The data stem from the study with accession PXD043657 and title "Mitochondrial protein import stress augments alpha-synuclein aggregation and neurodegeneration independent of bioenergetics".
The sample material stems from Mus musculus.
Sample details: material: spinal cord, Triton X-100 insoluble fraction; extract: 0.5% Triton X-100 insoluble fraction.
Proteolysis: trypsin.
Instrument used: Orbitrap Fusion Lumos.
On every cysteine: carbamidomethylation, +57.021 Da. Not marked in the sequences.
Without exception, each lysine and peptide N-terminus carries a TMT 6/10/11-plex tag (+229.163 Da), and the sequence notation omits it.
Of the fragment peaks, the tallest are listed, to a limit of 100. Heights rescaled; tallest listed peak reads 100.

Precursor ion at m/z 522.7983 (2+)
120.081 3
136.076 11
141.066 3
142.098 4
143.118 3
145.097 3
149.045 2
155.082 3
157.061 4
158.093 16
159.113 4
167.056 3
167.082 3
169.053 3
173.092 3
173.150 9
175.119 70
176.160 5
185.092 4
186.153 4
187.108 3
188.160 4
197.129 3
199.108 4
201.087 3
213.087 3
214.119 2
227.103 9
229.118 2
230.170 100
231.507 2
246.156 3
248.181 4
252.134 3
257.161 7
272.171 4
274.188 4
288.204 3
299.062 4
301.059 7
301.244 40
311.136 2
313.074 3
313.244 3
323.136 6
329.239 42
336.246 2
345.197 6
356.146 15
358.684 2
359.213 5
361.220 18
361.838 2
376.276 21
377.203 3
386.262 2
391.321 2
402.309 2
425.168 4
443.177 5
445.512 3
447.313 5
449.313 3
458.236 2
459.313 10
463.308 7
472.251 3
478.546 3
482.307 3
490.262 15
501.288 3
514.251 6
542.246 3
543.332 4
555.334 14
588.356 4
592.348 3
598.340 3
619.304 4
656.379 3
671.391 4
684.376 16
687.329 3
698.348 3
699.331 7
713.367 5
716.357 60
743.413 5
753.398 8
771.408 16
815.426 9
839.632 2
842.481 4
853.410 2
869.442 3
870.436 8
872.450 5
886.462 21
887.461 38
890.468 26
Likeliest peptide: VPEESVR
Posterior probability: 99%
PTMs: only the fixed ones | Mass error: +0.6 ppm | Share of listed intensity explained: 55% | Bond coverage: 6 of 6 | Organism: Mus musculus | Precursor neutral mass: 1043.582 Da | Stretches of unproven order: none
Explained peaks: y1-NH3 at 158.093, y1 at 175.119, tag ion at 230.170, y2-NH3 at 257.161, y2 at 274.188, a1 at 301.244, b1 at 329.239, internal PEE at 356.146, y6²⁺ at 358.684, y3 at 361.220, internal PEES at 443.177, y4-H2O at 472.251, y4 at 490.262, internal PEESV at 542.246, b3 at 555.334, y5 at 619.304, a4 at 656.379, b4 at 684.376, y6-H2O at 698.348, y6-NH3 at 699.331, y6 at 716.357, a5 at 743.413, b5-H2O at 753.398, b5 at 771.408